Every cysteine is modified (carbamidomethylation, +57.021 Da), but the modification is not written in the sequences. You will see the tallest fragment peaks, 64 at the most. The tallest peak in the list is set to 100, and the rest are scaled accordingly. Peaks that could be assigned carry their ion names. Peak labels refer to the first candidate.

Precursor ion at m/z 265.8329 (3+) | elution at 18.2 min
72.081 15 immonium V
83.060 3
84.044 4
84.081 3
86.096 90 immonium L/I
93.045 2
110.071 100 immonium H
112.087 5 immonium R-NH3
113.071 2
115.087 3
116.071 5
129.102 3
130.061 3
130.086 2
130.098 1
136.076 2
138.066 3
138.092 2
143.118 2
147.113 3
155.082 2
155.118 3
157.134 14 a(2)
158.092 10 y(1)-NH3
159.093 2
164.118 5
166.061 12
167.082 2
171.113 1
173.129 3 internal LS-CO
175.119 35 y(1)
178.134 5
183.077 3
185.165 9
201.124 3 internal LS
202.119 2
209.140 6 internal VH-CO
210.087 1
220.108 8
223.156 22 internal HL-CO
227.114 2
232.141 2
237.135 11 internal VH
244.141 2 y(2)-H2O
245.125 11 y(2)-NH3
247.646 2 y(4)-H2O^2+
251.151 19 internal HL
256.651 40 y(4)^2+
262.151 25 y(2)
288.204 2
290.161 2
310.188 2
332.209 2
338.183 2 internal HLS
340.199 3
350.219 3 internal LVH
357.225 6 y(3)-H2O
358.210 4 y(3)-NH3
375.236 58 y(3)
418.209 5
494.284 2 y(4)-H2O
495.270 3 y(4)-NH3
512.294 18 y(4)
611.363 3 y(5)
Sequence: ALVHLSR (99%)
Molecular formula: C35H62N12O9
Explained intensity: 81%
Backbone bonds with an ion: 5 of 6
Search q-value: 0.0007
Precursor neutral mass: 794.477 Da
Order not fixed by the main ion series: A1-L2

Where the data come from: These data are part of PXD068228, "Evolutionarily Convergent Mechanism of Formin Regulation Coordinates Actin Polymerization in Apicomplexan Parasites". The sample was taken from Toxoplasma gondii ME49. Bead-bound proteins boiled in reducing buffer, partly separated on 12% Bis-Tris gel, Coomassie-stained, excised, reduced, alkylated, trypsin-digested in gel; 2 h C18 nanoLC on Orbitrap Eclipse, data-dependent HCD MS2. Sample details: strain: ME49; extract: in-gel tryptic digest. Enzymatic digestion was performed using trypsin. These spectra were measured on Orbitrap Eclipse.